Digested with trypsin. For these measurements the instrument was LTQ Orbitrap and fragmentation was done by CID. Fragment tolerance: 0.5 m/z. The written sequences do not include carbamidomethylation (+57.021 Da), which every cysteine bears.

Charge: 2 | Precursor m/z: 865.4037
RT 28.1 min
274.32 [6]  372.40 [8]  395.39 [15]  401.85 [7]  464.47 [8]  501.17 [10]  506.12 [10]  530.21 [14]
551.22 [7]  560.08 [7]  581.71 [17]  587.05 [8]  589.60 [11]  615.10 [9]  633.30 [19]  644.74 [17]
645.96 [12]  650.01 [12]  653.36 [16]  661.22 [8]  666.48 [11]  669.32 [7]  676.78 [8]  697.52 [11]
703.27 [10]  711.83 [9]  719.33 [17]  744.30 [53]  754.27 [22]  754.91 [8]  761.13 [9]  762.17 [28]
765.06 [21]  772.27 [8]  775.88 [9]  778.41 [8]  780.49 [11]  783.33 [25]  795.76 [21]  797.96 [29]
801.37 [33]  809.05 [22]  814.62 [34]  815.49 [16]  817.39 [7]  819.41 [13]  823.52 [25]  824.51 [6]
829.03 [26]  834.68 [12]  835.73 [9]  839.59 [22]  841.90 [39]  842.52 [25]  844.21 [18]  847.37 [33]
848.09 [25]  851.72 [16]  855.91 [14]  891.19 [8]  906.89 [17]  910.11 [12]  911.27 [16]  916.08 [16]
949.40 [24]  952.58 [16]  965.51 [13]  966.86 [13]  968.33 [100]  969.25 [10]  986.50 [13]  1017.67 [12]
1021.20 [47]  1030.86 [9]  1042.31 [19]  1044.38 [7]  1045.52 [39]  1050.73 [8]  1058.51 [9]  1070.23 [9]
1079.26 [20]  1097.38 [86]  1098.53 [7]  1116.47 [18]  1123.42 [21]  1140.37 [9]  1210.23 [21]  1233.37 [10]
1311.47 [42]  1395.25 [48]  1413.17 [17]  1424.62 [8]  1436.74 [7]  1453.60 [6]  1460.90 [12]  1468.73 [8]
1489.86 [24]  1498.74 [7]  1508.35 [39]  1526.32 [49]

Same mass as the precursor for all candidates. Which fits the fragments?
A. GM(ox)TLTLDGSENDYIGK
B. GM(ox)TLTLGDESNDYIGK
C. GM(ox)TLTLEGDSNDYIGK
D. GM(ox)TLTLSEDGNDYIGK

Candidate C. b and y ions that find a matching peak: 8 for A, 8 for B, 12 for C and 9 for D.

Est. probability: 99%
Peak labels:
- 615.10: b6-H2O
- 633.30: b6
- 744.30: b7-H2O
- 762.17: b7
- 801.37: b8-H2O
- 819.41: b8
- 911.27: y8
- 968.33: y9
- 969.25: y9+i
- 1021.20: b10
- 1097.38: y10
- 1098.53: y10+i
- 1210.23: y11
- 1233.37: b12-NH3
- 1311.47: y12
- 1424.62: y13
- 1526.32: b14